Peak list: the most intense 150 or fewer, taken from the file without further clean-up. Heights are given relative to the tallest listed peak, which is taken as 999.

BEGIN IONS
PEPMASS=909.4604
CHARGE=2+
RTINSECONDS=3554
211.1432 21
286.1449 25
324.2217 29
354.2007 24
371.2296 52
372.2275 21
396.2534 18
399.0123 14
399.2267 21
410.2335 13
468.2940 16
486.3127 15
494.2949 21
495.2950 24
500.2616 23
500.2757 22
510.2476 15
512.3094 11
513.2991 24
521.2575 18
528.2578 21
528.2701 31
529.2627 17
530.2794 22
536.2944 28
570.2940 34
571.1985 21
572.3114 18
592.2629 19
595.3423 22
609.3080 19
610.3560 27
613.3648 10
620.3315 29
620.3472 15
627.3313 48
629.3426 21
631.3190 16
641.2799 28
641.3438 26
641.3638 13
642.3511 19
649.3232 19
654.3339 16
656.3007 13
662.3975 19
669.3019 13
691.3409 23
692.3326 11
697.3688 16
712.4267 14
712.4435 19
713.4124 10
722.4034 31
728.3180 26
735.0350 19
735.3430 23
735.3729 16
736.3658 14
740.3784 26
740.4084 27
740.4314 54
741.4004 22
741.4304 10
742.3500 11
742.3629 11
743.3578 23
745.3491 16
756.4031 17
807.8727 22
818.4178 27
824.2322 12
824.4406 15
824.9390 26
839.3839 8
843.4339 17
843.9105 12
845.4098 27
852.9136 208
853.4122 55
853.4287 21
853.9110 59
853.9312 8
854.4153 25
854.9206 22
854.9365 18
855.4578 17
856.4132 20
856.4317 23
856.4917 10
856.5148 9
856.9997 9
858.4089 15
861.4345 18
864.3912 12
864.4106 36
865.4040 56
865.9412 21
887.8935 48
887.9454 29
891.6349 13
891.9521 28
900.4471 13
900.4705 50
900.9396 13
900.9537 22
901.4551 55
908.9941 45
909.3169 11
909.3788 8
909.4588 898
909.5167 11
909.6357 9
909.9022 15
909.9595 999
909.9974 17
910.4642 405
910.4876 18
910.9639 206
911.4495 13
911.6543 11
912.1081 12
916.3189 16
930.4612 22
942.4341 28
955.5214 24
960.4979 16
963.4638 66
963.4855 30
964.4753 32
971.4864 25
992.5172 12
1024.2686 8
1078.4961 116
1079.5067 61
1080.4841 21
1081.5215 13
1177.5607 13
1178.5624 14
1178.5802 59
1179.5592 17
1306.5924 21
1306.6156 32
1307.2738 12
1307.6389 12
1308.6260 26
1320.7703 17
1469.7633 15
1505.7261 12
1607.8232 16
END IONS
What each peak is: 521.2575 (y5); 620.3315 (y6 +V); 735.3729 (y7 +D); 864.4106 (y8 +E); 963.4638 (y9 +V); 1078.4961 (y10 +D); 1177.5607 (y11 +V); 1306.6156 (y12 +E); 852.9136 (y16²⁺); 211.1432 (b2 +IP); 399.2267 (b4 +ST); 512.3094 (b5 +L); 641.3438 (b6 +E); 740.4084 (b7 +V); 855.4578 (b8 +D); 1469.7633 (b14); 843.9105 (y16-H2O²⁺); 494.2949 (b5-H2O); 722.4034 (b7-H2O); 371.2296 (a4); 900.4705 (precursor-H2O²⁺); 900.9537 (precursor-NH3²⁺); 909.4588 (precursor²⁺); 627.3313 (int. PSTLEV); 642.3511 (b6 M+1); 853.4122 (y16²⁺ M+1); 853.9110 (y16²⁺ M+2); 854.4153 (y16²⁺ M+3); 964.4753 (y9 M+1); 1079.5067 (y10 M+1); 1178.5624 (y11 M+1); 1179.5592 (y11 M+2)
Best match: IPSTLEVDVEDVTASSR
Estimated probability: 0.99
Cleavages seen: 12 of 16
Protein's organism: Homo sapiens

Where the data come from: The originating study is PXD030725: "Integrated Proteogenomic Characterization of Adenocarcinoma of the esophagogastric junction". The sample was taken from Homo sapiens. Recorded for this sample: material: esophagogastric junction tissue. Proteolysis: trypsin. Source instrument: autoflex.